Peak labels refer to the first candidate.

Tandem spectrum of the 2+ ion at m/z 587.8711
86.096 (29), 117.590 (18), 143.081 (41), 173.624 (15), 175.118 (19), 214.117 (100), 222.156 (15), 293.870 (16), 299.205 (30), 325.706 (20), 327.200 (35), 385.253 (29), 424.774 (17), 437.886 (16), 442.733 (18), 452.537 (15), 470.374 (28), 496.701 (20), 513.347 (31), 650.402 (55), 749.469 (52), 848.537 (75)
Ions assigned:
ion	m/z
L/I immonium	86.096
b2	143.081
y1	175.118
b3	214.117
a4	299.205
y5++	325.706
b4	327.200
y3	385.253
y7++	424.774
y4	513.347
y5	650.402
y6	749.469
y7	848.537
Interpretation: AAAIVVHKPLR - 99%
Molecular formula: C54H95N17O12
Mass error: -5.9 ppm
Share of listed intensity explained: 77%
Backbone bonds with an ion: 8 of 10
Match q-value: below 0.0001
Source protein: Trehalose synthase (treT, A0A0K2GH21)
Protein's organism: Nitrospira moscoviensis
Precursor neutral mass: 1173.728 Da
Residues the ladder does not order: P9-L10

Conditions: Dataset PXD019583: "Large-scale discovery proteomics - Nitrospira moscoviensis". Taxonomy: Nitrospira moscoviensis. Soluble proteins: bead/sonication lysis, TCA precipitation, urea, DTT/IAM, trypsin, high pH RP fractionation (8 fractions). Membranes: French press, ultracentrifugation, DDM solubilisation, LysC/trypsin/chymotrypsin digests, Oasis HLB. Nano-LC DDA on Q Exactive Plus, duplicate injections. Recorded for this sample: run type: fraction series; strain: M-1; genome: NZ_CP011801.1; material: cells; medium: NOB mineral salts medium with nitrite; setting: membrane bioreactor, steady state; extract: soluble protein fraction, high pH reversed-phase fractionated; fraction: high pH fraction 6. Digestion enzyme: trypsin.